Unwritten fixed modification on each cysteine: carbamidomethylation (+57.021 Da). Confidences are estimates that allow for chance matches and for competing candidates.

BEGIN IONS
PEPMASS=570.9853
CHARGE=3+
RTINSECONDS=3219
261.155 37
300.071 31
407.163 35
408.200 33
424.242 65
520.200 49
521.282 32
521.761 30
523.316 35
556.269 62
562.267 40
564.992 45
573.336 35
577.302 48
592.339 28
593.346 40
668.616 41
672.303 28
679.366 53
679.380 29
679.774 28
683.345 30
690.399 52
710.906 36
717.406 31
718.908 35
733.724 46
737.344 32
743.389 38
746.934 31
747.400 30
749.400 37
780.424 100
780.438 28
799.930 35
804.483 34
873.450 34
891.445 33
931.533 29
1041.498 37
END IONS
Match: FKPGLFLQTSAFLNK
Match confidence: fairly confident, 90%
Competing matches: none in contention
Precursor mass error: -9.6 ppm; Protein: Myo-inositol 2-dehydrogenase (NEF87_004343, A0ABY6HX08); Position in protein: 279-293; Species: Candidatus Lokiarchaeum; Precursor neutral mass: 1709.934 Da
Fragment matches: {"y2": 261.155, "precursor-H2O^3": 564.992, "y5": 592.339, "y6": 679.380, "b6": 690.399, "b13-NH3^2": 717.406, "y7": 780.424, "y8-NH3": 891.445, "b8": 931.533}

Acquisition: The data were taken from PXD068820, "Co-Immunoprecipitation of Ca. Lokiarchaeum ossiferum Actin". Taxon: Candidatus Lokiarchaeum ossiferum. Sample conditions: material: formaldehyde-crosslinked cell lysate; treatment: IgG beads (control); extract: immunoprecipitation, on-bead digest. The proteins were cleaved with trypsin. The instrument used was timsTOF HT.